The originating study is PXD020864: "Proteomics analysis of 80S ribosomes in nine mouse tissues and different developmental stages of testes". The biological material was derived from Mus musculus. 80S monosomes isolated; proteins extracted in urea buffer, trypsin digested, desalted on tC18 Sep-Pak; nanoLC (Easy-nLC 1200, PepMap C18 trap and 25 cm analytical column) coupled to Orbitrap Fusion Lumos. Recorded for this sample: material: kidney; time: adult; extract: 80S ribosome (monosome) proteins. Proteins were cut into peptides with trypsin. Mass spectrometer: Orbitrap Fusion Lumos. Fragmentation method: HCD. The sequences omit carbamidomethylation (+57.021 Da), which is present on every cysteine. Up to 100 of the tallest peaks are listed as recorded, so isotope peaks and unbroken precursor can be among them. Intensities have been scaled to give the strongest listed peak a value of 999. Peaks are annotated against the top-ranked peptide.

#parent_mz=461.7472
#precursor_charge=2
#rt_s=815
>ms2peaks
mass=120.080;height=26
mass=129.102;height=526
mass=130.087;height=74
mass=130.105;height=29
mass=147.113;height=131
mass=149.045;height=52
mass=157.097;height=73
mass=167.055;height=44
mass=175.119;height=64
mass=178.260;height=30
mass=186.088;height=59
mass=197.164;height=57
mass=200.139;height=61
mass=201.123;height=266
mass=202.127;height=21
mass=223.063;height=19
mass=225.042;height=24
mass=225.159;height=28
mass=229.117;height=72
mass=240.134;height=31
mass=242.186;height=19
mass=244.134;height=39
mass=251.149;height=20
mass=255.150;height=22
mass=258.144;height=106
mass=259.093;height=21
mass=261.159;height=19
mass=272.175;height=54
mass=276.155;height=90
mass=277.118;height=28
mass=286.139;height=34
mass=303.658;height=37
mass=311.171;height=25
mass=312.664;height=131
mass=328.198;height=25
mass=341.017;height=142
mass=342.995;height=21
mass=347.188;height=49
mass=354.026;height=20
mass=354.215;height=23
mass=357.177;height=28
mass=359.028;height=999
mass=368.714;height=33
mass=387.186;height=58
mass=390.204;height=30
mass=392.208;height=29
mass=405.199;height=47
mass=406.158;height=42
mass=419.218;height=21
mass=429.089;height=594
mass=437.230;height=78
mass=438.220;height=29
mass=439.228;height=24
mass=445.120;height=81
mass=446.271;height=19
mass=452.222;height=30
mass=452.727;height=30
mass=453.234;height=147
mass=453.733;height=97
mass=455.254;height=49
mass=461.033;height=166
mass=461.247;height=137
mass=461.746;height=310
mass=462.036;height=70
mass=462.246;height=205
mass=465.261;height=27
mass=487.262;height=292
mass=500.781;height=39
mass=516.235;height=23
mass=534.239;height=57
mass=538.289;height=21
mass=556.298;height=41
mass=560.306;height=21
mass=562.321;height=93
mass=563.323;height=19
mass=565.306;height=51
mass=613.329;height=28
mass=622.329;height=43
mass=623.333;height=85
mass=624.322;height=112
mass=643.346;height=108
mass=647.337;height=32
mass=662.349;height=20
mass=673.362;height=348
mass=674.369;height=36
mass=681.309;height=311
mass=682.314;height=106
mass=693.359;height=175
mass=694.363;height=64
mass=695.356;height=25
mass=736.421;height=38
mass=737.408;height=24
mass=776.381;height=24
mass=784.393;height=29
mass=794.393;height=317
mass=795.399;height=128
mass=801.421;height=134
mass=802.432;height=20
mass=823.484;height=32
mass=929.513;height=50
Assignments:
- y1-H2O, 129.102
- y6, 794.393
- y5, 681.309
- precursor^2, 461.746
- precursor^2 M+1, 462.246
- precursor-NH3^2, 453.234
- y1, 147.113
- y6 M+1, 795.399
- y2-H2O, 258.144
- y5 M+1, 682.314
- precursor-NH3^2 M+1, 453.733
- y2, 276.155
- y1-NH3, 130.087
- y3-H2O, 387.186
- y4, 534.239
- y3, 405.199
- b5, 647.337
- y1-H2O M+1, 130.105
- b2-NH3, 225.159
- immonium F, 120.080
- b6, 776.381
- y4-H2O, 516.235
- b2, 242.186
Rank 1: KLFEEEK - 99%
Mass error: -1.0 ppm
Intensity explained: 32%
Bond coverage: 6 of 6
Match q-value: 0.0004
Neutral mass: 921.480 Da
Order taken from the database: none